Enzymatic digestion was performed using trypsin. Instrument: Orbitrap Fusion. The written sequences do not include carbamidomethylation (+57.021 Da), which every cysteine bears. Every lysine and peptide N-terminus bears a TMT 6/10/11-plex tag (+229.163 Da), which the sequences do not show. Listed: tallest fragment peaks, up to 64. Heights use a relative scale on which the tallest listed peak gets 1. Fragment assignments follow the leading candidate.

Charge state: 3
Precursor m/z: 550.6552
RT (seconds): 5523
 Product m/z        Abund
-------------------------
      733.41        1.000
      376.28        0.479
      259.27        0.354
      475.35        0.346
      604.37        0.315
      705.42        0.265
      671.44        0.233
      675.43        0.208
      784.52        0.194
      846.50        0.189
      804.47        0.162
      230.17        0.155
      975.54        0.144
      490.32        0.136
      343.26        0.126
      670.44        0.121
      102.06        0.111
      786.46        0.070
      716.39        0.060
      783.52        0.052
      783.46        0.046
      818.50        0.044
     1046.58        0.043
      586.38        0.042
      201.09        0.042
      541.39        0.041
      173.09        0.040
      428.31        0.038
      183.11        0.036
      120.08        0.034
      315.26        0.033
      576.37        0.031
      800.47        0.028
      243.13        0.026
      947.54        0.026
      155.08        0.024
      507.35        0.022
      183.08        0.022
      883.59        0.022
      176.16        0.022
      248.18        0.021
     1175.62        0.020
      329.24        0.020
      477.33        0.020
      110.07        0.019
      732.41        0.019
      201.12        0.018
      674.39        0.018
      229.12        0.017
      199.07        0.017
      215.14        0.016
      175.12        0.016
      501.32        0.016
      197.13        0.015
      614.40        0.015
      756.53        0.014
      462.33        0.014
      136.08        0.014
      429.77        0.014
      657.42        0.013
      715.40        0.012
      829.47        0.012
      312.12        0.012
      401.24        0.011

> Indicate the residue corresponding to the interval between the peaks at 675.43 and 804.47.
A gap of 129.04 fits glutamate (E), residue mass 129.04.

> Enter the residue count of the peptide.
Residues: 10.

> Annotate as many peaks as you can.
  376.28 y(1)
  475.35 y(2)
  675.43 y(4)
  804.47 y(5)
  343.26 b(1)
  490.32 b(2)
  604.37 b(3)
  733.41 b(4)
  846.50 b(5)
  975.54 b(6)
  1046.58 b(7)
  1175.62 b(8)
  586.38 y(3)-18
  657.42 y(4)-18
  786.46 y(5)-18
  715.40 b(4)-18
  716.39 b(4)-17
  829.47 b(5)-17
  315.26 a(1)
  462.33 a(2)
  576.37 a(3)
  705.42 a(4)
  818.50 a(5)
  947.54 a(6)
  173.09 int(EA-28)
  183.08 int(EA-18)
  201.09 int(EA)
  201.12 int(EV-28)
  215.14 int(EI-28)
  229.12 int(EV)
  243.13 int(EI)
  102.06 E immonium
  120.08 F immonium
  230.17 cleaved tag

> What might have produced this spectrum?
LFNEIEAEVK (secure, 99%)

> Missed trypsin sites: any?
Missed sites: 0.

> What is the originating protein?
Biotin carboxyl carrier protein of acetyl-CoA carboxylase (accB, P49786), residues 124 to 133.